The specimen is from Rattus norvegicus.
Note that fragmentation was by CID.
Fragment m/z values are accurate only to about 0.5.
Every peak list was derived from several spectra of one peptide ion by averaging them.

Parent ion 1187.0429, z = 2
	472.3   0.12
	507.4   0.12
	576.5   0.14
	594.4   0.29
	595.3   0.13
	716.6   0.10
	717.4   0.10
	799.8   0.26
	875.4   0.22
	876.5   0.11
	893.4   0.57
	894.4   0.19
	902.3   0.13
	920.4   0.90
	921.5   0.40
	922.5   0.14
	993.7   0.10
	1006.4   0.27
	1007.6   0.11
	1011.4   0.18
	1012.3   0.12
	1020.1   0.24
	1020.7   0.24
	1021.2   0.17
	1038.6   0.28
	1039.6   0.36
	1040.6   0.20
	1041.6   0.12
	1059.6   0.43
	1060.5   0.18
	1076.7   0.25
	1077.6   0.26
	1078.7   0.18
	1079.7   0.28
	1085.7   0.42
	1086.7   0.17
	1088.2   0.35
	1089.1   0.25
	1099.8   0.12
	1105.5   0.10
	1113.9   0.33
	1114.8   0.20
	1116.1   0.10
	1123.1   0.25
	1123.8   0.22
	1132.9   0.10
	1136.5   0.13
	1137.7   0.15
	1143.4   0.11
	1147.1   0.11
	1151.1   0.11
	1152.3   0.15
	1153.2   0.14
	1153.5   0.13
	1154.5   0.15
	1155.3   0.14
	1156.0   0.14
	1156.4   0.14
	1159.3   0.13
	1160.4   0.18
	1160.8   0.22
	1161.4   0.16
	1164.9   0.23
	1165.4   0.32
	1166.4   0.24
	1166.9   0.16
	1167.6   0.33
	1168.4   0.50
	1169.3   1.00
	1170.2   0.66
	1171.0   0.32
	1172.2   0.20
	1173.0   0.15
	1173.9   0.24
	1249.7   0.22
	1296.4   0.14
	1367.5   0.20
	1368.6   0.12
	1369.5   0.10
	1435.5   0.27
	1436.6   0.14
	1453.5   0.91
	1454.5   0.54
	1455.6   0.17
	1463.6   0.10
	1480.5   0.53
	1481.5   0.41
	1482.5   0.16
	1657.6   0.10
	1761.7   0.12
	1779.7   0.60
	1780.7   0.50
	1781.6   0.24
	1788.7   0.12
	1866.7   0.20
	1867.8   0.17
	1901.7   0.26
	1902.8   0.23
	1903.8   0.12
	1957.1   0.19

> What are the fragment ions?
y4 = 472.3, y8 = 920.4, y10 +TD = 1136.5, y11 +C(cam) = 1296.4, y12 +A = 1367.5, y13 +I = 1480.5, y16 +PSD = 1779.7, y17 +S = 1866.7, y20^2 +GGH = 1059.6, y21^2 +G = 1088.2, y22^2 +V = 1137.7, b6 = 507.4, b7 +S = 594.4, b10 +PSD = 893.4, b11 +I = 1006.4, b12 +A = 1077.6, b15 +C(cam)TD = 1453.5, b17 +GF = 1657.6, b18 +M = 1788.7, b19 +I = 1901.7, b21^2 +HM = 1085.7, b22^2 +G = 1113.9, y8-18 = 902.3, y13-17 = 1463.6, y16-18 = 1761.7, b10-18 = 875.4, b15-18 = 1435.5, b7 isotope = 595.3, b10-18 isotope = 876.5, b10 isotope = 894.4, y8 isotope = 921.5, b11 isotope = 1007.6, b12 isotope = 1078.7, y12 isotope = 1368.6, b15-18 isotope = 1436.6, b15 isotope = 1454.5, y13 isotope = 1481.5, y16 isotope = 1780.7, y17 isotope = 1867.8, b19 isotope = 1902.8

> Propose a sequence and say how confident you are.
VVGGGHSPSDIAC(cam)TDGFMIHMGK
Estimated confidence: 0.99

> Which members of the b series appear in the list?
b6, b7, b10, b11, b12, b15, b17, b18, b19, b21 and b22.

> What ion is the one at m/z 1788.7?
Ion: b18. m/z: 1788.7. Corresponds to the first 18 residues (VVGGGHSPSDIACTDGFM), charge 1+.

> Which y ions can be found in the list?
y4, y8, y10, y11, y12, y13, y16, y17, y20, y21 and y22.

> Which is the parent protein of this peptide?
L-gulonolactone oxidase (Gulo, P10867), residues 49 to 71.